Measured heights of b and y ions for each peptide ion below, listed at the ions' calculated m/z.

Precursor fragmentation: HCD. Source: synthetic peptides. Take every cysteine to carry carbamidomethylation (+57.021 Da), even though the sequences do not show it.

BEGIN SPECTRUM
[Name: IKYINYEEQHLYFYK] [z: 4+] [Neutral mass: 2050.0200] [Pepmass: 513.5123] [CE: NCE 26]
[147.113]=10 [y1]
[242.186]=7 [b2]
[310.176]=10 [y2]
[316.692]=10 [b5++]
[367.200]=3 [y5++]
[398.224]=3 [b6++]
[405.250]=9 [b3]
[435.729]=9 [y6++]
[457.245]=13 [y3]
[462.745]=3 [b7++]
[473.891]=21 [y10+++]
[499.758]=9 [y7++]
[511.905]=4 [y11+++]
[518.334]=9 [b4]
[564.280]=54 [y8++]
[603.954]=4 [y13+++]
[620.308]=44 [y4]
[628.801]=84 [y9++]
[632.377]=16 [b5]
[635.645]=5 [b14+++]
[646.653]=100 [y14+++]
[659.825]=3 [b10++]
[710.333]=79 [y10++]
[733.392]=11 [y5]
[767.354]=18 [y11++]
[795.440]=4 [b6]
[797.899]=1 [b12++]
[823.896]=4 [y12++]
[870.451]=8 [y6]
[871.433]=5 [b13++]
[905.428]=6 [y13++]
[998.509]=2 [y7]
[1127.552]=3 [y8]
END SPECTRUM

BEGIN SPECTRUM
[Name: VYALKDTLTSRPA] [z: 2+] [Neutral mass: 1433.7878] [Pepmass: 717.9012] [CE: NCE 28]
[187.108]=14 [y2]
[263.139]=42 [b2]
[334.176]=100 [b3]
[343.209]=5 [y3]
[430.241]=11 [y4]
[447.260]=17 [b4]
[494.775]=28 [y9++]
[531.289]=25 [y5]
[551.317]=28 [y10++]
[575.355]=6 [b5]
[586.835]=62 [y11++]
[624.851]=47 [b11++]
[644.373]=15 [y6]
[668.367]=45 [y12++]
[673.377]=4 [b12++]
[690.382]=15 [b6]
[745.420]=31 [y7]
[791.430]=5 [b7]
[860.447]=91 [y8]
[904.514]=6 [b8]
[988.542]=62 [y9]
[1005.562]=3 [b9]
[1101.626]=21 [y10]
[1172.663]=24 [y11]
[1248.695]=6 [b11]
END SPECTRUM

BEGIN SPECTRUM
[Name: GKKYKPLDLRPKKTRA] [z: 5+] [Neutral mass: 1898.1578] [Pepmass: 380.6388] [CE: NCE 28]
[186.124]=5 [b2]
[238.153]=3 [y4++]
[246.156]=1 [y2]
[303.192]=7 [b5++]
[314.219]=2 [b3]
[323.882]=100 [y8+++]
[347.204]=17 [y3]
[350.727]=4 [y6++]
[351.719]=2 [b6++]
[399.919]=1 [y10+++]
[400.580]=1 [b10+++]
[408.261]=3 [b7++]
[428.777]=3 [y7++]
[432.270]=20 [y11+++]
[432.931]=5 [b11+++]
[465.774]=23 [b8++]
[475.299]=7 [y4]
[475.629]=1 [b12+++]
[477.282]=4 [b4]
[485.319]=8 [y8++]
[542.833]=12 [y9++]
[599.375]=9 [y10++]
[605.377]=2 [b5]
[647.901]=3 [y11++]
END SPECTRUM

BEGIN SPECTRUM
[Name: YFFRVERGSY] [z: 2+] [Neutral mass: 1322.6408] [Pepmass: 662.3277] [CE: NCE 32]
[182.081]=8 [y1]
[269.113]=4 [y2]
[311.139]=8 [b2]
[482.236]=6 [y4]
[499.764]=9 [b7++]
[507.262]=3 [y8++]
[528.275]=2 [b8++]
[571.791]=6 [b9++]
[580.796]=100 [y9++]
[611.278]=4 [y5]
[614.309]=5 [b4]
[710.347]=9 [y6]
[713.377]=1 [b5]
[842.420]=5 [b6]
END SPECTRUM